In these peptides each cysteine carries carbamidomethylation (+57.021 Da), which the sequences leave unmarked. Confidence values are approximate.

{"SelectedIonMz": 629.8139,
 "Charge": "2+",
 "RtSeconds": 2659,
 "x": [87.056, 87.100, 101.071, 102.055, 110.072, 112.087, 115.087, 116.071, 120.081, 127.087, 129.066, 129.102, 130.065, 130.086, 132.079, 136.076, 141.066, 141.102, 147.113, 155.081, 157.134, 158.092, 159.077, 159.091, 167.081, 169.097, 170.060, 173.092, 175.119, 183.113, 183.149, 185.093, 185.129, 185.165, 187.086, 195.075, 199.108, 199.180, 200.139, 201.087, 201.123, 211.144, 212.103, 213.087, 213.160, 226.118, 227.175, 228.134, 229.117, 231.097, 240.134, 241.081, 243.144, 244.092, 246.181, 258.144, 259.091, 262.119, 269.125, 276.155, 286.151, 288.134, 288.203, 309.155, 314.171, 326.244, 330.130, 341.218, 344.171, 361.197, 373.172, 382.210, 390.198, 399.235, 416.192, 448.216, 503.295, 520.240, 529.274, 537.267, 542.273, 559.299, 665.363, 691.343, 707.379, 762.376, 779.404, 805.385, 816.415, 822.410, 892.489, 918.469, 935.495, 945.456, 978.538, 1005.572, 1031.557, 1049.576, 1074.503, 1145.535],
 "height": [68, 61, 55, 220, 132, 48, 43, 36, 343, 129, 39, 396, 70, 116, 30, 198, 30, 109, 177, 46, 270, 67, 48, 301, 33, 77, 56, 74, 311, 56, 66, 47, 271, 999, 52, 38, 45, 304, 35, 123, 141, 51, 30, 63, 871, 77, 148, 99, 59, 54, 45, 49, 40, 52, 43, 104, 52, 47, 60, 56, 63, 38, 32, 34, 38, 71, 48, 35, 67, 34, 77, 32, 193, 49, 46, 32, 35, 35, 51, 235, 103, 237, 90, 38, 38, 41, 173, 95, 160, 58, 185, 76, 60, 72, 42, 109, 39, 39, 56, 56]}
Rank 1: IAEEWAPTWR
ID confidence: near certain
Other candidates: none
Modified residues: none
Molecular formula: C59H83N15O16
Theoretical neutral mass: 1257.6142 Da
Precursor error: -0.8 ppm
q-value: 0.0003
Order not fixed by the main ion series: W5-A6, P7-T8
Peak identities: {"175.119": "y(1)", "159.091": "W immonium", "185.129": "b(2)", "157.134": "a(2)", "559.299": "y(4)", "102.055": "E immonium", "816.415": "y(6)", "542.273": "y(4)-NH3", "945.456": "y(7)", "158.092": "y(1)-NH3", "344.171": "y(2)-NH3", "1074.503": "y(8)", "1145.535": "y(9)", "112.087": "R-NH3 immonium", "314.171": "b(3)", "361.197": "y(2)"}

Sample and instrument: For digestion, trypsin was used. Precursor fragmentation: HCD.